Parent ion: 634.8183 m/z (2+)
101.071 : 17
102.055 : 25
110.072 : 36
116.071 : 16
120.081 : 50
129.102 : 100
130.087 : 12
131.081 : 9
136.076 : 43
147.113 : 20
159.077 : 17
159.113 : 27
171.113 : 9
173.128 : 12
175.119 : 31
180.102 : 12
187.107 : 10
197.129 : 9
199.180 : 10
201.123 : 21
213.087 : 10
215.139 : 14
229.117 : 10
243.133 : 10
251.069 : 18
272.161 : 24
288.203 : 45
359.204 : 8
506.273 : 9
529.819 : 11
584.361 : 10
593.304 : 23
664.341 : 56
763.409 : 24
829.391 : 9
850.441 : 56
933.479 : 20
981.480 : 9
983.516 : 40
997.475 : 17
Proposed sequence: SAIM[Oxidation]SVASFSPR 99%
Modifications: oxidation on M4; Formula: C54H89N15O18S; Bonds covered: 10 of 11; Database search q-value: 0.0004; Observed mass: 1267.622 Da; Residues the ladder does not order: S1-A2
Marked peaks: immonium F = 120.081, a2 = 131.081, b2 = 159.077, y1 = 175.119, b3 = 272.161, y3 = 359.204, y4 = 506.273, y5 = 593.304, y6 = 664.341, y7 = 763.409, y8 = 850.441, y9-CH4SO = 933.479, b10 = 997.475

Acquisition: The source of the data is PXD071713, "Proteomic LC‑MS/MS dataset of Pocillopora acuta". The sample was sourced from Pocillopora acuta. Digestion enzyme: trypsin. Data were collected with HCD fragmentation on Q Exactive HF.